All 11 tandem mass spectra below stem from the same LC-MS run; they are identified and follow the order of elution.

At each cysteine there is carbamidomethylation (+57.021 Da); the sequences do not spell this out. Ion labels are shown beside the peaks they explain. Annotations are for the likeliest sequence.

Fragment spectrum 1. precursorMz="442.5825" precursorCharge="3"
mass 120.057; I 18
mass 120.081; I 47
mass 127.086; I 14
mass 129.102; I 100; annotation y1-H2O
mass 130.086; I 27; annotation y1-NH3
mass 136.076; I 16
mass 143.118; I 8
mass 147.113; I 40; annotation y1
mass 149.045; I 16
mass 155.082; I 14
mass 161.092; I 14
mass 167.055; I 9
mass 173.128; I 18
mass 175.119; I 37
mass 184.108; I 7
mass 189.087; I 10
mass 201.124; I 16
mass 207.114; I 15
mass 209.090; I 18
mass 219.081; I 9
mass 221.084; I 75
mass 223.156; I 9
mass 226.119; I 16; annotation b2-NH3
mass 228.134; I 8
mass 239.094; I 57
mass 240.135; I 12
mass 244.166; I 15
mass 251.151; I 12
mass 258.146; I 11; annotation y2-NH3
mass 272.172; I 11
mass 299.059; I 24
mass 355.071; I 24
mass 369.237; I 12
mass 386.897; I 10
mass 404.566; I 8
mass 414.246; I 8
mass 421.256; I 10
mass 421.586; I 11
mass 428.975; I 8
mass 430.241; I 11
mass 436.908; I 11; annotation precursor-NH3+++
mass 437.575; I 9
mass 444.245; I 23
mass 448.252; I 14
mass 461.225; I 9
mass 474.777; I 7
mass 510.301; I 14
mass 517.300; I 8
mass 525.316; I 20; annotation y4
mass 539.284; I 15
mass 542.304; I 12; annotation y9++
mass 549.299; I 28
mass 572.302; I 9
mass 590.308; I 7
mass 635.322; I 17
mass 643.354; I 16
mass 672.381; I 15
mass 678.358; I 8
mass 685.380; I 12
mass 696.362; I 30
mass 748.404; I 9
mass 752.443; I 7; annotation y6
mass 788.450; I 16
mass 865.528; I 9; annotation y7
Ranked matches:
1. NKAM[+15.9949]INLHIQK, 90%
Share of listed intensity explained: 22%

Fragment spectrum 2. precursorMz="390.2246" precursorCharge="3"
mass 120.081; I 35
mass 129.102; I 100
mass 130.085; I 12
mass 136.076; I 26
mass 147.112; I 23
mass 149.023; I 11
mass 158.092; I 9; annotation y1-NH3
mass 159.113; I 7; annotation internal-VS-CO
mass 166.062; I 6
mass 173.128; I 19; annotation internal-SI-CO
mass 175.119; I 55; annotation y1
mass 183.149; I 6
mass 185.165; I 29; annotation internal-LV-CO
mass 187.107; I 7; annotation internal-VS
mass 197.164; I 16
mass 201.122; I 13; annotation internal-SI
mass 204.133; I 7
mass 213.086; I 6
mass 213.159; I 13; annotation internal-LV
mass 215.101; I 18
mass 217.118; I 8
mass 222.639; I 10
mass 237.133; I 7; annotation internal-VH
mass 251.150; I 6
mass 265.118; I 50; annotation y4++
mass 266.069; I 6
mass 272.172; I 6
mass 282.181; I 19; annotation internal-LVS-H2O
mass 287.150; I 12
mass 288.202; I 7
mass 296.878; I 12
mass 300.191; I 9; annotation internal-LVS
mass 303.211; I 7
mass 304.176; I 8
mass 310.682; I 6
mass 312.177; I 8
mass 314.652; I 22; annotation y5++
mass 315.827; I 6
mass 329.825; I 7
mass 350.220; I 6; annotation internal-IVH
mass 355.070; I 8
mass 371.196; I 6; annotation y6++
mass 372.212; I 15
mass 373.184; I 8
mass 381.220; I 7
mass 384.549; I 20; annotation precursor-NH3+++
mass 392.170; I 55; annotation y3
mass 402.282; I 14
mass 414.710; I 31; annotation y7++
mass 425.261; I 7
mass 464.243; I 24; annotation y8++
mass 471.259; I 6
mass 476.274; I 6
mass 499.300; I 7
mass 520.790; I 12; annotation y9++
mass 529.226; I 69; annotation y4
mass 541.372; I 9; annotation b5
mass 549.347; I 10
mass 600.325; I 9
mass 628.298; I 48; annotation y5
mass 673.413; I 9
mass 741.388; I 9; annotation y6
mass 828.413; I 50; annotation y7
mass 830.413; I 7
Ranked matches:
1. KLVSIVHGCR, 99%
Share of listed intensity explained: 55%

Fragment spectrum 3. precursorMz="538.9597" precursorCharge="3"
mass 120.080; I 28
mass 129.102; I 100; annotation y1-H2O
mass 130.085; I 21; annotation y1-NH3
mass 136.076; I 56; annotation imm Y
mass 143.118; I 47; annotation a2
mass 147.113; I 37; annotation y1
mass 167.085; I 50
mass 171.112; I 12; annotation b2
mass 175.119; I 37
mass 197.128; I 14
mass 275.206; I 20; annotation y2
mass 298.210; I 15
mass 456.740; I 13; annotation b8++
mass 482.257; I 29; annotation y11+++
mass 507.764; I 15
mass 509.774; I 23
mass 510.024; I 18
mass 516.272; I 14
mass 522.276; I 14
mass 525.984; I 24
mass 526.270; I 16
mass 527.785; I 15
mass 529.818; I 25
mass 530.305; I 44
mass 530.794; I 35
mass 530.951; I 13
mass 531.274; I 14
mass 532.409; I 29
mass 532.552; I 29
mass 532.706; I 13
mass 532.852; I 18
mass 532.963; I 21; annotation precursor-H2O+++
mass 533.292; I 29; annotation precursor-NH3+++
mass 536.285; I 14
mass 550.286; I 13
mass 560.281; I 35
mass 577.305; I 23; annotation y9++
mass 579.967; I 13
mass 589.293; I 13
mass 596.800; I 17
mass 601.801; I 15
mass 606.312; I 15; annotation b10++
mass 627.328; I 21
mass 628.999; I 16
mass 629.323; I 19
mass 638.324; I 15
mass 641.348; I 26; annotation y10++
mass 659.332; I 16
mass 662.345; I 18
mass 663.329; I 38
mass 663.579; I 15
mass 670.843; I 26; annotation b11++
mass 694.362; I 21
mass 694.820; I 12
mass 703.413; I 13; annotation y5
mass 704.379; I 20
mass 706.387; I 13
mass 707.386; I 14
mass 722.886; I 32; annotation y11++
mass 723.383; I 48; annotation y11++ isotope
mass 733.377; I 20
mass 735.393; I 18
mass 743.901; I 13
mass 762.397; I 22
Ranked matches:
1. GLYKQGQHWLEKK, 95%
Share of listed intensity explained: 38%

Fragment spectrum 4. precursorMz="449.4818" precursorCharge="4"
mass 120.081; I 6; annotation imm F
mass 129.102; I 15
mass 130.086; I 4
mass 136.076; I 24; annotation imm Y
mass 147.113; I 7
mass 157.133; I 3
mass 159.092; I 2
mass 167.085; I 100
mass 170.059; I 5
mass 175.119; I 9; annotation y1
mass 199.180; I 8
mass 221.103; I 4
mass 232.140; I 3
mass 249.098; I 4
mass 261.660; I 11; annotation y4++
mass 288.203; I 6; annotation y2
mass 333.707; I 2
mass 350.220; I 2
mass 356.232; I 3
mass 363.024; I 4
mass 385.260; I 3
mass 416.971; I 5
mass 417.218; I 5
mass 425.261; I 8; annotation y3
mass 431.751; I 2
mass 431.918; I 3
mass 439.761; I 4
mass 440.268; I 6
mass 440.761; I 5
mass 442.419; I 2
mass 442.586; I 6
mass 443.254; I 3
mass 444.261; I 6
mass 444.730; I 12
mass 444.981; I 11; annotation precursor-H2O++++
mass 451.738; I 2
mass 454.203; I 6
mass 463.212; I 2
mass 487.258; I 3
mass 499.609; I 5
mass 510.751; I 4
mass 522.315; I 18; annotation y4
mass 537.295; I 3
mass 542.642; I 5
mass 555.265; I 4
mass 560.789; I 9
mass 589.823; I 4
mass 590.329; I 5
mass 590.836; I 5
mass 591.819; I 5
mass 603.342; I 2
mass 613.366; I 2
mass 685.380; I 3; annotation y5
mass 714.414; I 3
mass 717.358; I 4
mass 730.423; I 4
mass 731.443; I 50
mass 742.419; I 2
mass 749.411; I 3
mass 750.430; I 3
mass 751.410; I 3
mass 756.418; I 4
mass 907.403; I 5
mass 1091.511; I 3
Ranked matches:
1. FMTILCTRSYPHLR, 90%
Share of listed intensity explained: 20%

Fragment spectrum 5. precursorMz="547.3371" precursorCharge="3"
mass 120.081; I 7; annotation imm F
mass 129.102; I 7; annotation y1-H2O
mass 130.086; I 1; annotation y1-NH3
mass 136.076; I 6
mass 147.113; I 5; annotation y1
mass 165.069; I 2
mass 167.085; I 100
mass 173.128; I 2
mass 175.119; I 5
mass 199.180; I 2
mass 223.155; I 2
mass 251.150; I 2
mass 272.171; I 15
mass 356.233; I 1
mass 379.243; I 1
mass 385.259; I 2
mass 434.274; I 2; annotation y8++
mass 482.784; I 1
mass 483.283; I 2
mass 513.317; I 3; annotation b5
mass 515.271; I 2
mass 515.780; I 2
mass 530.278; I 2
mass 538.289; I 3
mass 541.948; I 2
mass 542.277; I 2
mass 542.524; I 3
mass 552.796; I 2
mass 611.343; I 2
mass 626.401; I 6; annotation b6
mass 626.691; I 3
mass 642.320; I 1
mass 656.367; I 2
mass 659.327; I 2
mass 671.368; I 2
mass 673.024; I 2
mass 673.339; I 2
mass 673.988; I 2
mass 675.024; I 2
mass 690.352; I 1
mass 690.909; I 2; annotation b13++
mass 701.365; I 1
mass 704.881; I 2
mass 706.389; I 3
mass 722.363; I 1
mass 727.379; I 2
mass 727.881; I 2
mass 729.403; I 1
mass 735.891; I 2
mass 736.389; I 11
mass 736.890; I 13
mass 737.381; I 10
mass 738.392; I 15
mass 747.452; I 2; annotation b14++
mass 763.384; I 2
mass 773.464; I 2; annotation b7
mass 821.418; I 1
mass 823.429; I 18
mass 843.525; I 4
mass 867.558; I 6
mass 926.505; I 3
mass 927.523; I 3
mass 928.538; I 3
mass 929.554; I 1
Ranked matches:
1. RGSVLLFPSRPGLLK, 90%
Share of listed intensity explained: 12%

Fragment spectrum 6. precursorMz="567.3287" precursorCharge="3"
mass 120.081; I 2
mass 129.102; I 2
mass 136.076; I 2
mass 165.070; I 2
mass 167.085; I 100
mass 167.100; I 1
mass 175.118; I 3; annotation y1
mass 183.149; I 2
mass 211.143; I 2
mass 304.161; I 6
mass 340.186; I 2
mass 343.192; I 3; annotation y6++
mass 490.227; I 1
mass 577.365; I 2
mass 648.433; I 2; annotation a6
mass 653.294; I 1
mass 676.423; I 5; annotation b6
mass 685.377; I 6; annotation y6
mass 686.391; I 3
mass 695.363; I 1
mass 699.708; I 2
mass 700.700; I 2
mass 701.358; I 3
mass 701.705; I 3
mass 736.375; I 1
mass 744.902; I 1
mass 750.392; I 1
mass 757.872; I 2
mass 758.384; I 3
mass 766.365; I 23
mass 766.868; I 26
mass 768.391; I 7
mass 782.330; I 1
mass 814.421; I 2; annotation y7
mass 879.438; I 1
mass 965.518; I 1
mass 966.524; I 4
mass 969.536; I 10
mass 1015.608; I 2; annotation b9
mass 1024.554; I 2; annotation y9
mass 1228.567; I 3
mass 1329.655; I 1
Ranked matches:
1. RHLGLVPLEPGGWLR, 90%
Share of listed intensity explained: 10%

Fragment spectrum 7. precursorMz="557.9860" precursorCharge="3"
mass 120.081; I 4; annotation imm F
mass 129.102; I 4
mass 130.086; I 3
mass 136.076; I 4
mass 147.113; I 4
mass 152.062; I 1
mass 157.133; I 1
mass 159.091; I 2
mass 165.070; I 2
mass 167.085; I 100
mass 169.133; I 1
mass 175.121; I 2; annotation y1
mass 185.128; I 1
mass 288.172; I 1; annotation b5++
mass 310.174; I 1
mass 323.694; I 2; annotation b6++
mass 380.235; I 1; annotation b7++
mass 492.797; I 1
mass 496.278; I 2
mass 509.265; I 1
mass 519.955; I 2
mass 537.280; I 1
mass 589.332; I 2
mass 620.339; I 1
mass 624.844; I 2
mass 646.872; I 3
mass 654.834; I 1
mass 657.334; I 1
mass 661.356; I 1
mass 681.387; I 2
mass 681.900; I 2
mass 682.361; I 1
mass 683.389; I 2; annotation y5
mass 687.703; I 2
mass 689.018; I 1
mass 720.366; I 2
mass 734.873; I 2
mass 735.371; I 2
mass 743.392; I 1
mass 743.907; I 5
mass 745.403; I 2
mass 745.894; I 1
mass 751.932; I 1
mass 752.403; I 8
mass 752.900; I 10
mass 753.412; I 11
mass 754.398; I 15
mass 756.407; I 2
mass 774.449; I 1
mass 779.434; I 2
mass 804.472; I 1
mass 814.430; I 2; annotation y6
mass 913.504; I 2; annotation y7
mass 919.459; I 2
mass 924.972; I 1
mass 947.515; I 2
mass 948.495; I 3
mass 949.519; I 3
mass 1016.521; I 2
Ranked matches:
1. IRAPHALVMTFLFR, 90%
Share of listed intensity explained: 6%

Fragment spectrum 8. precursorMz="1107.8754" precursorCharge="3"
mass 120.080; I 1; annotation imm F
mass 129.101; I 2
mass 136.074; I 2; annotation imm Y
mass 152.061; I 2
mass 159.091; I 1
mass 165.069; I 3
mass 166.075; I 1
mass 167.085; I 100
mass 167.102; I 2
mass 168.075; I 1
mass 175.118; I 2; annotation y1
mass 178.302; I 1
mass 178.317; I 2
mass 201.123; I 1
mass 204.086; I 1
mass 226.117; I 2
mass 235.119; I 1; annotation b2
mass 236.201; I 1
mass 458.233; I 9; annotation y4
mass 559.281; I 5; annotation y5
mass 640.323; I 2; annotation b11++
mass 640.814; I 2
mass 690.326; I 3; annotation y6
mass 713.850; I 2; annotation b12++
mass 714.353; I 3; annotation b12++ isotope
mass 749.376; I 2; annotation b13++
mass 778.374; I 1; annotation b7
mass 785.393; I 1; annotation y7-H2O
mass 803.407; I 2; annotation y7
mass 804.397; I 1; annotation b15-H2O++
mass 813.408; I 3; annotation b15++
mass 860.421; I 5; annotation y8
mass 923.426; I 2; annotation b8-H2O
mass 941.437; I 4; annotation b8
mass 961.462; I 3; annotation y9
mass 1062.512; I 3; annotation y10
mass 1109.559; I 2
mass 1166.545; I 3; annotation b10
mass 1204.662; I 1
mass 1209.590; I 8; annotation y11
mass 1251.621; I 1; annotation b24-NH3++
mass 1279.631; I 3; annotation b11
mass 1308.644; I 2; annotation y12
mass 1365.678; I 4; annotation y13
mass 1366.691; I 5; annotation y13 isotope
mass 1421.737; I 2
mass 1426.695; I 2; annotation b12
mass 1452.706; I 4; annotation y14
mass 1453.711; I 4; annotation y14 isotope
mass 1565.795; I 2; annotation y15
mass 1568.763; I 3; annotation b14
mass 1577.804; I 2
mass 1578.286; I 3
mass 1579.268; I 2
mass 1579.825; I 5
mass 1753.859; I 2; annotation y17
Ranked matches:
1. HPEDVLSYPQLFAAGMLSGVFTTGIMTPGER, 99%
Share of listed intensity explained: 42%

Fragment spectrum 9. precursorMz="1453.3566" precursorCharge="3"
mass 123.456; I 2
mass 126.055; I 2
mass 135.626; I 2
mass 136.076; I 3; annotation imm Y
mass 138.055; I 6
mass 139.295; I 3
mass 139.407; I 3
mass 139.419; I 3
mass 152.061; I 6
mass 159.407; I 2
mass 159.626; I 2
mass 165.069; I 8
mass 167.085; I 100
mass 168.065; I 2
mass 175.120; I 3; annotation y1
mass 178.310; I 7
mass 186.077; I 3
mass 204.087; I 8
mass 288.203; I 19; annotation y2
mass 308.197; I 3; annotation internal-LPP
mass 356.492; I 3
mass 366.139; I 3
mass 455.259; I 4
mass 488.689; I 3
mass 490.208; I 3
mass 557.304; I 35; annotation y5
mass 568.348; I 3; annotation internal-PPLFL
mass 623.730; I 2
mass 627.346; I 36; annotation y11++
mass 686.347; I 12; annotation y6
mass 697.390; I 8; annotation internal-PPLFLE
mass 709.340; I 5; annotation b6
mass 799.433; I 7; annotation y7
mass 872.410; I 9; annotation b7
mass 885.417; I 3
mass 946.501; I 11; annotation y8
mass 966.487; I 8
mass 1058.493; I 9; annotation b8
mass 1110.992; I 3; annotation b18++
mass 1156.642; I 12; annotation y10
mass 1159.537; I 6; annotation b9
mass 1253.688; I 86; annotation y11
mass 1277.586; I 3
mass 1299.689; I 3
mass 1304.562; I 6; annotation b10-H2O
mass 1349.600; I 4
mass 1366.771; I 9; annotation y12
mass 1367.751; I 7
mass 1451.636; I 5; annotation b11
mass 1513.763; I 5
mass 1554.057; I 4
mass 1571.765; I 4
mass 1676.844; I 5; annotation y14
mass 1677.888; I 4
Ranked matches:
1. SIGHQWYWTYEYTDYGGLIFNSYM[+15.9949]LPPLFLEPGDLR, 90%
Share of listed intensity explained: 57%

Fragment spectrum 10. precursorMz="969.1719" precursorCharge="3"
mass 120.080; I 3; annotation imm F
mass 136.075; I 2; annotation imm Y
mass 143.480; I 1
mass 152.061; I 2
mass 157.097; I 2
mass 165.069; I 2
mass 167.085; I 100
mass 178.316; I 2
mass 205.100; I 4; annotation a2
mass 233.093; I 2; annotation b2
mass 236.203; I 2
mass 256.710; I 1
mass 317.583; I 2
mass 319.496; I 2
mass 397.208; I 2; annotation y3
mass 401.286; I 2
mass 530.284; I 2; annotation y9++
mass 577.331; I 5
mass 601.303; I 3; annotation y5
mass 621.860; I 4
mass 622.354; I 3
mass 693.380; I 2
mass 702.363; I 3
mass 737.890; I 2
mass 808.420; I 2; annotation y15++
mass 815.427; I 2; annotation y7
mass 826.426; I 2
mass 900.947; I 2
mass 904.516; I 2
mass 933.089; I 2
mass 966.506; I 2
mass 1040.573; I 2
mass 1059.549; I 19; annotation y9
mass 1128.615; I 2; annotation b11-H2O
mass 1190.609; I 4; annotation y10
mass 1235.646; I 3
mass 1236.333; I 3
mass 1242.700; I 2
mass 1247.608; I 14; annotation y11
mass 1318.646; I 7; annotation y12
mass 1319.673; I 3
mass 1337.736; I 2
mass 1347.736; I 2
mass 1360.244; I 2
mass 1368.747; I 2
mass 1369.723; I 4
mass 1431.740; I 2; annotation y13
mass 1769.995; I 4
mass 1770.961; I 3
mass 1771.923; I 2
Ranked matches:
1. TMPLTSTSLTIGSLALAGMPFLTGFYSK, 90%
Share of listed intensity explained: 28%

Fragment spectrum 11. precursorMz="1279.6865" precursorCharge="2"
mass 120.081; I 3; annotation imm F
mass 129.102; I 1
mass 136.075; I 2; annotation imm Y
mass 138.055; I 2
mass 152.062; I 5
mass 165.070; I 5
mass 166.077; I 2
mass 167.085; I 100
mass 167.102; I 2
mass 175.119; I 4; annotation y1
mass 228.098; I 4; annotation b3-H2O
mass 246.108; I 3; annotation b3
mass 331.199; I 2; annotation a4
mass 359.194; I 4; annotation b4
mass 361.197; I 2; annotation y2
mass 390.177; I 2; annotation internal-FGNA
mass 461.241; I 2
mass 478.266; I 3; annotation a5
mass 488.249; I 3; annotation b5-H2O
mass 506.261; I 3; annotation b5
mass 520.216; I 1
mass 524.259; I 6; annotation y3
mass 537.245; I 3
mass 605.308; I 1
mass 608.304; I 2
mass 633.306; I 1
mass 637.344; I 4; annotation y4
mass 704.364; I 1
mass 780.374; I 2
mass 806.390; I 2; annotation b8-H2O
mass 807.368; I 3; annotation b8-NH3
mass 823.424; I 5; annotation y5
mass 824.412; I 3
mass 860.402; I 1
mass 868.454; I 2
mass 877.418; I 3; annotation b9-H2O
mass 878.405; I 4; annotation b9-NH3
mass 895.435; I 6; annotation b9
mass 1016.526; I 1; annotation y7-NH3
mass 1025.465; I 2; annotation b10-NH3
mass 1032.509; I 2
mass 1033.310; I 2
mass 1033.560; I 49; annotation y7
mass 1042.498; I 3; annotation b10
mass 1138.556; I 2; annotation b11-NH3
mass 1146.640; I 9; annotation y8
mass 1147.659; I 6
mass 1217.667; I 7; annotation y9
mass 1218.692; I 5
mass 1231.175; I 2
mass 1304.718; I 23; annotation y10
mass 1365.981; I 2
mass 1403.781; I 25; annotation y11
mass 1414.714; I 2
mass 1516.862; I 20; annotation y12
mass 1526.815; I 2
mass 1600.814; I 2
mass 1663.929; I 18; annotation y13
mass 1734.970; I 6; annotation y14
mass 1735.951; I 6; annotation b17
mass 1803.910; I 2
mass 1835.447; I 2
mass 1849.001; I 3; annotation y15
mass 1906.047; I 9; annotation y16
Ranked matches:
1. SSALFFGNAFIVSAIPIWLYWR, 99%
Share of listed intensity explained: 61%

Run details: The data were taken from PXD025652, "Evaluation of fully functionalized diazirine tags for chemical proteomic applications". Sample: Homo sapiens. Digestion: trypsin. Instrument used: Orbitrap Fusion Lumos. Fragmentation used: HCD.